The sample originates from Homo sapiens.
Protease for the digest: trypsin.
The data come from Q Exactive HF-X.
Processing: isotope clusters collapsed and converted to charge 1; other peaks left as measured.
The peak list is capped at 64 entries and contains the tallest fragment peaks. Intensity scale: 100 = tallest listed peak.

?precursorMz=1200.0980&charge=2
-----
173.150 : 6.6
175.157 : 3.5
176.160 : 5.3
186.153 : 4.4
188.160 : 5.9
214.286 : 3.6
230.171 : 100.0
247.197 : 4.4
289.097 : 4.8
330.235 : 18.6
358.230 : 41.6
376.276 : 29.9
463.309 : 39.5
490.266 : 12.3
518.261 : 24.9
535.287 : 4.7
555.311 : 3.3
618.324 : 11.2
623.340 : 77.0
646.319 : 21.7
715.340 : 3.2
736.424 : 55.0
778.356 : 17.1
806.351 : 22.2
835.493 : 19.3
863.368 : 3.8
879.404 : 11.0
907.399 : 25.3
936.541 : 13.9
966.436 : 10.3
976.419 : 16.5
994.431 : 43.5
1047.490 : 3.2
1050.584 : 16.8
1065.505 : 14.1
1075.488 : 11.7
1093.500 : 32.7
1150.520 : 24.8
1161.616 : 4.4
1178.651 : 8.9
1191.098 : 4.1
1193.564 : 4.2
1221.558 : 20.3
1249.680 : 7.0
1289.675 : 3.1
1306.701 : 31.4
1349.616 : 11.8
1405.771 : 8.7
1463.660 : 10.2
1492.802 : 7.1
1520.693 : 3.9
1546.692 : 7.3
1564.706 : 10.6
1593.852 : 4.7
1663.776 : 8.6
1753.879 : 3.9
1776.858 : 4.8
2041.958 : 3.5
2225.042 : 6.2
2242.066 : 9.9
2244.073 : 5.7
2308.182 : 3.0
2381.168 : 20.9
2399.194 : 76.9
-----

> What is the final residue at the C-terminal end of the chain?
Residue: lysine (K).

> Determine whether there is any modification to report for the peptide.
Yes. Modification(s): a TMT 6/10/11-plex tag on the N-terminus, carbamidomethylation on C2, carbamidomethylation on C4, carbamidomethylation on C15 and a TMT 6/10/11-plex tag on K17.

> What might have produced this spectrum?
(tmt)-QC(cam)QC(cam)TSVGAQNTVIC(cam)SK(tmt)
Probability correct: 99%
Not ruled out: n/a

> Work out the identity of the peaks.
230.17 is tag ion | 289.10 is int(C(cam)Q) | 330.24 is a1 | 358.23 is b1 | 376.28 is y1 | 463.31 is y2 | 490.27 is a2 | 518.26 is b2 | 618.32 is a3 | 623.34 is y3 | 646.32 is b3 | 736.42 is y4 | 778.36 is a4 | 806.35 is b4 | 835.49 is y5 | 879.40 is a5 | 907.40 is b5 | 936.54 is y6 | 966.44 is a6 | 976.42 is b6-H2O | 994.43 is b6 | 1050.58 is y7 | 1065.51 is a7 | 1075.49 is b7-H2O | 1093.50 is b7 | 1150.52 is b8 | 1161.62 is y8-NH3 | 1178.65 is y8 | 1191.10 is p-H2O^2 | 1193.56 is a9 | 1221.56 is b9 | 1249.68 is y9 | 1289.68 is y10-NH3 | 1306.70 is y10 | 1349.62 is b10 | 1405.77 is y11 | 1463.66 is b11 | 1492.80 is y12 | 1546.69 is b12-H2O | 1564.71 is b12 | 1593.85 is y13 | 1663.78 is b13 | 1753.88 is y14 | 1776.86 is b14 | 2041.96 is y16 | 2399.19 is p

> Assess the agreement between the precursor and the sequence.
Using the theoretical m/z of 1200.0977, one obtains an error of +0.2 ppm.

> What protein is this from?
Epithelial cell adhesion molecule (EPCAM, P16422), residues 45 to 61.

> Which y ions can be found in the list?
y1, y2, y3, y4, y5, y6, y7, y8, y9, y10, y11, y12, y13, y14 and y16.

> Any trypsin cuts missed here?
No, none.